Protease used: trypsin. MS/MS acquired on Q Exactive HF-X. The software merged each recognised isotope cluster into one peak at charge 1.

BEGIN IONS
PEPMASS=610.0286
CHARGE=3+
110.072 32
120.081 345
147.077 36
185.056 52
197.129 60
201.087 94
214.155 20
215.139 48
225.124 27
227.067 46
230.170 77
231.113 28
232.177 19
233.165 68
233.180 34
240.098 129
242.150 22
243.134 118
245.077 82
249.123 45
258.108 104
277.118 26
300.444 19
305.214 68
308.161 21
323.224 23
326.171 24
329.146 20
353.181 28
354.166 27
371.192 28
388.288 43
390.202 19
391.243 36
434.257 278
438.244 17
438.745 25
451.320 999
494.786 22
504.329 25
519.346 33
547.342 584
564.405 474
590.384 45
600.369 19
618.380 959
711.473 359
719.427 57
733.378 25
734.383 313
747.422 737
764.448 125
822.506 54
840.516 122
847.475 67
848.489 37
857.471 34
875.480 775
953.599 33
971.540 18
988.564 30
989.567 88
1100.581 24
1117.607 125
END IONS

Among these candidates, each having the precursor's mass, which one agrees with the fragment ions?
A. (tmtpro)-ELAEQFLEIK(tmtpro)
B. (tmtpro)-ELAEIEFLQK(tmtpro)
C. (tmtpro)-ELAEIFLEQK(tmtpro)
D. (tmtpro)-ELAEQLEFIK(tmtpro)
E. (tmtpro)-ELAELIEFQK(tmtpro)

Candidate D.

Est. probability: 99%
Annotated peaks: 451.32 (y1), 564.41 (y2), 711.47 (y3), 840.52 (y4), 953.60 (y5), 434.26 (b1), 547.34 (b2), 618.38 (b3), 747.42 (b4), 875.48 (b5), 988.56 (b6), 1117.61 (b7), 822.51 (y4-H2O), 600.37 (b3-H2O), 857.47 (b5-H2O), 971.54 (b6-NH3), 1100.58 (b7-NH3), 519.35 (a2), 590.38 (a3), 719.43 (a4), 201.09 (internal AE), 214.16 (internal QL-CO), 215.14 (internal LE-CO), 225.12 (internal LE-H2O), 240.10 (internal EQ-H2O), 242.15 (internal QL), 243.13 (internal LE), 249.12 (internal EF-CO), 258.11 (internal EQ), 277.12 (internal EF), 329.15 (internal AEQ), 353.18 (internal EQL-H2O), 371.19 (internal EQL), 390.20 (internal LEF), 120.08 (immonium F), 305.21 (intact tag)